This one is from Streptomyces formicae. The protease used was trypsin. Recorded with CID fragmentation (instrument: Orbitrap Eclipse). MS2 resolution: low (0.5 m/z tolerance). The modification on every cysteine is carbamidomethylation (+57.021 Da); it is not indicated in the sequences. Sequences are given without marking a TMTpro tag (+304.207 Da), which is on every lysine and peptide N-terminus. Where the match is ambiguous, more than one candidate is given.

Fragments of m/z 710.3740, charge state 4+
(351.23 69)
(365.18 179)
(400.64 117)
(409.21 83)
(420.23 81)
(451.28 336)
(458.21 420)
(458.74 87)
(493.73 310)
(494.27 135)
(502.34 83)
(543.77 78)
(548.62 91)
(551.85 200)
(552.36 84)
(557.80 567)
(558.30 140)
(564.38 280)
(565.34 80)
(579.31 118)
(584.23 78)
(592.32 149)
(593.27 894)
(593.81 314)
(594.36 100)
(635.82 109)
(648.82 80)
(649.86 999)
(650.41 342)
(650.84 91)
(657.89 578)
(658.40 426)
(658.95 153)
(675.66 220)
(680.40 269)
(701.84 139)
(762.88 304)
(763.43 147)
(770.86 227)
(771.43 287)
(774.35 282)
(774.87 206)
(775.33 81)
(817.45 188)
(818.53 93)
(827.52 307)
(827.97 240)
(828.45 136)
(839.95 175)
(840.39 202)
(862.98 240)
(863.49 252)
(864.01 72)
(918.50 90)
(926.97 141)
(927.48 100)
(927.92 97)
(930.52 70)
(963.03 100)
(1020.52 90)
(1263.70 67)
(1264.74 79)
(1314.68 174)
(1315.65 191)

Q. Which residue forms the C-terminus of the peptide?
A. It is arginine (R).

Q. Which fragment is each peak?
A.
y5: 579.31
y6 +T: 680.40
y7 +H: 817.45
y7^2+: 409.21
y8 +L: 930.52
y12: 1314.68
y12^2+: 657.89
y14^2+ +LL: 770.86
y15^2+ +L: 827.52
y16^2+ +A: 862.98
y17^2+ +Q: 926.97
y18^2+ +A: 963.03
y19^2+ +D: 1020.52
b1 +D: 420.23
b3 +GD: 592.32
b4^2+ +H: 365.18
b6^2+ +AD: 458.21
b7^2+ +A: 493.73
b8^2+ +Q: 557.80
b9^2+ +A: 593.27
b10^2+ +L: 649.86
b12^2+ +LL: 762.88
b9-18^2+: 584.23
a3: 564.38
y7 isotope: 818.53

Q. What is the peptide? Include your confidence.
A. DGDHADAQALLLPDTALHTAAYVR
Posterior probability: 99%

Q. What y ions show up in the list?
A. y5, y6, y7, y8, y12, y14, y15, y16, y17, y18 and y19.